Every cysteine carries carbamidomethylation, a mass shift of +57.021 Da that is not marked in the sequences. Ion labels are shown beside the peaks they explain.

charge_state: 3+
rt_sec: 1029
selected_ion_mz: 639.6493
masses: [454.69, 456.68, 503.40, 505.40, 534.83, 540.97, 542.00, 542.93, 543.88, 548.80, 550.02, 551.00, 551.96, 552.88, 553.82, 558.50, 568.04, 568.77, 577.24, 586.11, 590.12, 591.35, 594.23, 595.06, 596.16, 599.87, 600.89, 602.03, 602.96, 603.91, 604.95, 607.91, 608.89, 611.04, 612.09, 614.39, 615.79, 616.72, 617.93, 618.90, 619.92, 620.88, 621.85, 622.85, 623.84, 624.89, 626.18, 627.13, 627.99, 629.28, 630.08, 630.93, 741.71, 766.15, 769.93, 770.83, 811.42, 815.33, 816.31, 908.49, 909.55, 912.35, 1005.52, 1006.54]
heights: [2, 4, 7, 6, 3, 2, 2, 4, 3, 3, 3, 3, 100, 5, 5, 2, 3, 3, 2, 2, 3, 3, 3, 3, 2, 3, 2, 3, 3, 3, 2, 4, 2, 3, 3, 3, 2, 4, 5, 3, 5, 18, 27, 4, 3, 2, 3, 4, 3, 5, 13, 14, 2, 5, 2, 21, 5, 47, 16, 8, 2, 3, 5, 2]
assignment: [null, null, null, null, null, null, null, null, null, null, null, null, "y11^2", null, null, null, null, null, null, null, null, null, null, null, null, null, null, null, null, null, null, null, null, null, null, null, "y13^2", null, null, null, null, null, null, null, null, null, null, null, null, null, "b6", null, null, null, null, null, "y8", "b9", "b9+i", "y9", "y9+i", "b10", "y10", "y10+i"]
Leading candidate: KEEGGEGGAPPPPPANGEVK
Estimated confidence: 90%
Chemical formula: C82H129N23O30
Theoretical neutral mass: 1915.9276 Da
Intensity explained: 46%
Bond coverage: 6 of 19
Protein match: Suppressor of forked domain-containing protein (CHLRE_16g670300v5, A0A2K3CUA0)
Taxon: Chlamydomonas reinhardtii
Neutral mass: 1915.926 Da
Order taken from the database: K1-E6, G8-A9, P13-K20

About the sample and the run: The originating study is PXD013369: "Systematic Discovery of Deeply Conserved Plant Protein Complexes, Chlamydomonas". Species: Chlamydomonas reinhardtii. The sample: run type: fraction series; material: whole cells; fraction: 50. Peptides were generated by digestion with trypsin. Ions fragmented via CID. Low-resolution MS/MS; allow 0.5 m/z on fragment masses.